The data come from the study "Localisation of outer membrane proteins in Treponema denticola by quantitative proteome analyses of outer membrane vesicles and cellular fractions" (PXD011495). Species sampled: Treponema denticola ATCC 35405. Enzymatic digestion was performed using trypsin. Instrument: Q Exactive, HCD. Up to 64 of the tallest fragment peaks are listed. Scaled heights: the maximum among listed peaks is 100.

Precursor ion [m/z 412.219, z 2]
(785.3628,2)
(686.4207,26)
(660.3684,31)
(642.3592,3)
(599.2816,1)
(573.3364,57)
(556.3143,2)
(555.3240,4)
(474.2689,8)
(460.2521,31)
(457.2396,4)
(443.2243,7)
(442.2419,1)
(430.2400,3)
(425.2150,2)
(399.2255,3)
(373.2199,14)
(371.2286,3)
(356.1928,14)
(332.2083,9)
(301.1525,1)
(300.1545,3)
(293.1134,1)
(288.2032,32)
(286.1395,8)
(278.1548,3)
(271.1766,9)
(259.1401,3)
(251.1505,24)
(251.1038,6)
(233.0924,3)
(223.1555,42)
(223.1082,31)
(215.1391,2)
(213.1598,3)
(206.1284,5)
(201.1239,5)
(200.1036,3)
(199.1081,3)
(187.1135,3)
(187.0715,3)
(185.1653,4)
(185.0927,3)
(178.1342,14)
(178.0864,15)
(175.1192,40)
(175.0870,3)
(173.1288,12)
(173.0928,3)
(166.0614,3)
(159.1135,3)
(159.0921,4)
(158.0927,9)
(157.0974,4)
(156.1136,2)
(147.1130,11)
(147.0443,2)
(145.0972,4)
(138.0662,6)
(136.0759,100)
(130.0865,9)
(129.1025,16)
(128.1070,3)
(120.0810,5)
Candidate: YSISPTR (confidence 0.99)
PTMs: none
Molecular formula: C36H58N10O12
Theoretical neutral mass: 822.4236 Da
Share of listed intensity explained: 57%
Bond coverage: 5 of 6
Source protein: Putative auto-transporter adhesin head GIN domain-containing protein (TDE_0902, Q73P97)
Precursor neutral mass: 822.423 Da
Order not fixed by the main ion series: P5-T6
Ions assigned: imm Y 136.0759, y5 573.3364, y1 175.1192, a2 223.1082, y4 460.2521, y6 660.3684, y3-NH3 356.1928, y3 373.2199, int SI-CO 173.1288, y1-NH3 158.0927, int SPT 286.1395, y4-NH3 443.2243, b2 251.1038, int SI 201.1239, int SP-CO 157.0974, y5-H2O 555.3240, int PT 199.1081, int ISPT 399.2255, y2-NH3 259.1401, b2-H2O 233.0924, y6-H2O 642.3592, int SP 185.0927, y5-NH3 556.3143, y4-H2O 442.2419